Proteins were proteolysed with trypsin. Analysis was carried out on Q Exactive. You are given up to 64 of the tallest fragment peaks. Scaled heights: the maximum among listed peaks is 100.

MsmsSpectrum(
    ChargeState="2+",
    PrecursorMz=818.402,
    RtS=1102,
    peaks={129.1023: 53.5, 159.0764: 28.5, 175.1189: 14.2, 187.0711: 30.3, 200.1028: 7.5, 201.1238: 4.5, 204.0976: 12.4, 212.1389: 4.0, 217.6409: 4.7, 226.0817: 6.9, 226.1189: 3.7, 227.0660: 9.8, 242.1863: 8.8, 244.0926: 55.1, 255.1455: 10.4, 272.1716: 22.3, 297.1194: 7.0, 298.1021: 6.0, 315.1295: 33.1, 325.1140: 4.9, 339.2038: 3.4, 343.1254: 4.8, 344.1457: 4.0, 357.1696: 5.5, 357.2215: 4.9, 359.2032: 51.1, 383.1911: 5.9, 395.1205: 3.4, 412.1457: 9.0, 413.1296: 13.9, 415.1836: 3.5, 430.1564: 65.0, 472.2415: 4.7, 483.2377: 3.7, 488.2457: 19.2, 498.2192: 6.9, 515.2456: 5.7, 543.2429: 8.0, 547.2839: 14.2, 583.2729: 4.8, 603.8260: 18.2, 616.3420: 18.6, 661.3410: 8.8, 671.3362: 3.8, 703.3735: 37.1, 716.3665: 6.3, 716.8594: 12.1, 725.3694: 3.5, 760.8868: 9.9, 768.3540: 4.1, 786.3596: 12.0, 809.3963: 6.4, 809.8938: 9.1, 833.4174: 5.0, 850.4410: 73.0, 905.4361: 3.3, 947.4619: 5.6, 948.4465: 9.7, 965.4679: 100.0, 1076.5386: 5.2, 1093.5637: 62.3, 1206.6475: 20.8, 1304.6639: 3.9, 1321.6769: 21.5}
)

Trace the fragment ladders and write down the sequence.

The neutral mass of the precursor (m/z 818.402, 2+) is 1634.789 Da.

y ions: C-terminus first, starting mass water plus a proton (19.018):
y1 175.1189: +156.1011 = R
y2 272.1716: +97.0527 = P
y3 359.2032: +87.0316 = S
y4 488.2457: +129.0425 = E
y5 616.3420: +128.0963 = K
y6 703.3735: +87.0315 = S
y7 850.4410: +147.0675 = F
y8 965.4679: +115.0269 = D
y9 1093.5637: +128.0958 = K
y10 1206.6475: +113.0838 = L/I
y11 1321.6769: +115.0294 = D
From the final y ion to the whole peptide (MH+): 314.12 = a gap consistent with Q + W

b series from the N-terminal end, starting value H+ (1.007):
b 187.0711: +186.0638 = a gap consistent with W, or A + D, or E + G
b 315.1295: +128.0584 = Q
b 430.1564: +115.0269 = D
b 543.2429: +113.0865 = L/I
b 671.3362: +128.0933 = K
b 786.3596: +115.0234 = D

Reading, N- to C-terminus: <186.0638>QDLKDFSKESPR (unresolved stretches are given as masses). Read L as L or I.

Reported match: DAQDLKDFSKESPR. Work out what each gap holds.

186.0638 Da is DA, whose residues add up to 186.064.
The whole peptide comes to 1634.790 Da, against 1634.789 measured.

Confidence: confident, 99%
Peak labels:
159.0764 a2
175.1189 y1
187.0711 b2
200.1028 int. AQ
242.1863 int. LK
244.0926 int. QD
255.1455 y2-NH3
272.1716 y2
297.1194 b3-H2O
298.1021 b3-NH3
315.1295 b3
359.2032 y3
412.1457 b4-H2O
413.1296 b4-NH3
430.1564 b4
472.2415 int. DLKD
483.2377 y8++
488.2457 y4
515.2456 a5
543.2429 b5
547.2839 y9++
603.8260 y10++
616.3420 y5
661.3410 y11++
671.3362 b6
703.3735 y6
716.3665 y12-H2O++
716.8594 y12-NH3++
725.3694 y12++
760.8868 y13++
768.3540 b7-H2O
786.3596 b7
809.3963 prec-H2O++
809.8938 prec-NH3++
833.4174 y7-NH3
850.4410 y7
947.4619 y8-H2O
948.4465 y8-NH3
965.4679 y8
1076.5386 y9-NH3
1093.5637 y9
1206.6475 y10
1321.6769 y11